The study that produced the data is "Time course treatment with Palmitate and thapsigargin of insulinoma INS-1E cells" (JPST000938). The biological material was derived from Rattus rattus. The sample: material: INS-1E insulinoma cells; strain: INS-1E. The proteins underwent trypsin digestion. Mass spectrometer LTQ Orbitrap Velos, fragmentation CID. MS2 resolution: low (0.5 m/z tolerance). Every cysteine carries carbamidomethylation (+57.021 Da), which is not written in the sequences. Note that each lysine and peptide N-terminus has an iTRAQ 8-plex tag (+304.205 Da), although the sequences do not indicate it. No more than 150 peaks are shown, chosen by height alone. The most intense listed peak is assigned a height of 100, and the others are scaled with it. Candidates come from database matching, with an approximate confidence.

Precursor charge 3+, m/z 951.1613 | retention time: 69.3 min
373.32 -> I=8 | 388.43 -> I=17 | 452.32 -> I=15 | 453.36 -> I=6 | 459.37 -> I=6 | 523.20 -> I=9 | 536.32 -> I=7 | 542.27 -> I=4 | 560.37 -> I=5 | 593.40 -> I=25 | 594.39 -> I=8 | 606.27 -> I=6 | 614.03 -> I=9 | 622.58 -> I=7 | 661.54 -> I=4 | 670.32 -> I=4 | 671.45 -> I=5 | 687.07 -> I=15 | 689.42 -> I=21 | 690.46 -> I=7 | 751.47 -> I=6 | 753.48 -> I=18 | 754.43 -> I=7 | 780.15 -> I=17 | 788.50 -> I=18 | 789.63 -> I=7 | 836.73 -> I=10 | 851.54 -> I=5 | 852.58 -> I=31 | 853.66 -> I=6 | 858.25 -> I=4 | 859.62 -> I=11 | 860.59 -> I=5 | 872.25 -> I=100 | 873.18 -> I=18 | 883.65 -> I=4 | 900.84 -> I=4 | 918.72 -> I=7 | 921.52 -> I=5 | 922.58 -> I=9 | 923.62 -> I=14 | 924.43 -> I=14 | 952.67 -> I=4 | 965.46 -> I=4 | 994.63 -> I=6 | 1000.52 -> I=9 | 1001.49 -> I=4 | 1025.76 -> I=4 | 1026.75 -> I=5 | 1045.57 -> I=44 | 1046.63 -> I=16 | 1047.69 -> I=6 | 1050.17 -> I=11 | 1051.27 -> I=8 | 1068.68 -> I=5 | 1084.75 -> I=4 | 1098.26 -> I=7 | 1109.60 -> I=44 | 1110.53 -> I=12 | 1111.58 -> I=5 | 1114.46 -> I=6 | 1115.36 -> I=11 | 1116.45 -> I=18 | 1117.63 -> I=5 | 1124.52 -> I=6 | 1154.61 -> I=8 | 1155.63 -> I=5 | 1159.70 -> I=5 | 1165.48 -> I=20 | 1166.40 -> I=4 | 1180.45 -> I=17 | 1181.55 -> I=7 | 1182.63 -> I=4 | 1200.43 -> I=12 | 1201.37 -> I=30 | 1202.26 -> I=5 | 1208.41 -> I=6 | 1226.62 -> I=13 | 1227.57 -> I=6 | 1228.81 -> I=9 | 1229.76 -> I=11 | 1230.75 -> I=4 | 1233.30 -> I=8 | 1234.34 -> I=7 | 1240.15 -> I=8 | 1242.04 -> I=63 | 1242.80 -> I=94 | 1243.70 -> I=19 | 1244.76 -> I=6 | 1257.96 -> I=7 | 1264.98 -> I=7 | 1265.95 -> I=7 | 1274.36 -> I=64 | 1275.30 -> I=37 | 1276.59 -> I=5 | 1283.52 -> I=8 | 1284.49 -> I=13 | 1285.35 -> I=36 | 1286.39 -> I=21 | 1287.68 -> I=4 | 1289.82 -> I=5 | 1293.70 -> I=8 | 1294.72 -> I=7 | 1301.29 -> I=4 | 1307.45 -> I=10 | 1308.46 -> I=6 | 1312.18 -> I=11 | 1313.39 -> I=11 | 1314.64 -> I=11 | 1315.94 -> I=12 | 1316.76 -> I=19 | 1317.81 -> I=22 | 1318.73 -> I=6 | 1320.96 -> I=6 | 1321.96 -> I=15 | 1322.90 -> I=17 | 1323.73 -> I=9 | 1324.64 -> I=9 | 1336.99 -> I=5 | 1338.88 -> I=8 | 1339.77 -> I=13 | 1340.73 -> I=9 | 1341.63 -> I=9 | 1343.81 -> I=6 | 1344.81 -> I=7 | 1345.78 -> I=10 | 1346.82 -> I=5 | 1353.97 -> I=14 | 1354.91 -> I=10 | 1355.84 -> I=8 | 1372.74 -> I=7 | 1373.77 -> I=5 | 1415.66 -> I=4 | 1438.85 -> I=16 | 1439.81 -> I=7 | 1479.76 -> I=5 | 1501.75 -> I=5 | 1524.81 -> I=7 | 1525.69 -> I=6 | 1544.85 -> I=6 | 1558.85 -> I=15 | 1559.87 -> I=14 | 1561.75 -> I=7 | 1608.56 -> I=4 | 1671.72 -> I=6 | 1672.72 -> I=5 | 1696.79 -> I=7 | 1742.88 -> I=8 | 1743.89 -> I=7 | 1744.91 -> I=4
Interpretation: M[+15.9949]ATEVAADALGEEW[+31.9898]KGYVVR
Posterior probability: 90%
Alternatives: nothing close
Matched intensity: 29%
Bond coverage: 16 of 19
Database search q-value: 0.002
Measured neutral mass: 2850.462 Da
Order not fixed by the main ion series: T3-E4, E13-W14, V19-R20
Interpreted peaks: 373.32 y3, 452.32 b1, 453.36 b1 M+1, 523.20 b2, 536.32 y4, 593.40 y5, 594.39 y5 M+1, 687.07 y8^2, 753.48 b4, 754.43 b4 M+1, 780.15 y10^2, 836.73 y11^2, 852.58 b5, 853.66 b5 M+1, 872.25 y12^2, 923.62 b6, 994.63 b7, 1000.52 y15^2, 1025.76 y6, 1050.17 y16^2, 1109.60 b8, 1110.53 b8 M+1, 1165.48 y18^2, 1180.45 b9, 1181.55 b9 M+1, 1240.15 b17^2, 1289.82 b18^2, 1293.70 b10, 1294.72 b10 M+1, 1372.74 y8, 1373.77 y8 M+1, 1479.76 b12, 1501.75 y9, 1558.85 y10, 1559.87 y10 M+1, 1742.88 y12, 1743.89 y12 M+1